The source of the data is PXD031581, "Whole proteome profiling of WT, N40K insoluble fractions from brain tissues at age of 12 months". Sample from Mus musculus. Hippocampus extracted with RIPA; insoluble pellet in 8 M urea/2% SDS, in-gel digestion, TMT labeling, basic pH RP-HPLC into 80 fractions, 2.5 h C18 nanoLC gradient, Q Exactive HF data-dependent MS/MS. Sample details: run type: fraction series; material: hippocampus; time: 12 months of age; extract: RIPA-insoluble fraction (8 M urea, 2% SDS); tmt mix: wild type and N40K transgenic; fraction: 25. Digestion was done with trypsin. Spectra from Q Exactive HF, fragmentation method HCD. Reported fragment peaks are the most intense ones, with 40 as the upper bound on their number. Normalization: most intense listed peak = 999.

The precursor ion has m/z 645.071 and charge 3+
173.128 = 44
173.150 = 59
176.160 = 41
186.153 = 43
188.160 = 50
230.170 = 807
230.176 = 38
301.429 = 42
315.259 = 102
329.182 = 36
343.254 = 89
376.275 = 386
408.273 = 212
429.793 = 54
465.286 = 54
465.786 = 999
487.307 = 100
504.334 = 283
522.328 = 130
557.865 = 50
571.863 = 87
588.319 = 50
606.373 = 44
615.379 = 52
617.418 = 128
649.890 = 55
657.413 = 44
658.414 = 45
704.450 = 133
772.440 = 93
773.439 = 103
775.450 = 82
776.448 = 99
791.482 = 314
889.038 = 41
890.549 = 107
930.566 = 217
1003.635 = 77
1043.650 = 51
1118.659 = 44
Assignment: [TMT6plex]-IK[TMT6plex]DDIVSSLQK[TMT6plex]
Estimated probability: 99%
Molecular formula: C78[13C]12H156N17[15N]3O25
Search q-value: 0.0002
Source protein: Protein FAM81A (Fam81a, Q3UXZ6)
Protein positions: 51-61
Organism: Mus musculus
Stretches of unproven order: K2-D3
Fragment matches: {"465.786": "b4++", "230.170": "tag ion", "376.275": "y1", "791.482": "y5", "504.334": "y2", "930.566": "b4", "408.273": "b3++", "704.450": "y4", "522.328": "b5++", "617.418": "y3", "890.549": "y6", "315.259": "a1", "487.307": "y2-NH3", "343.254": "b1", "571.863": "b6++", "1003.635": "y7", "649.890": "b8-H2O++", "615.379": "b7++", "1043.650": "b5", "588.319": "internal K[TMT6plex]DD", "606.373": "b7-H2O++", "1118.659": "y8", "329.182": "internal SLQ"}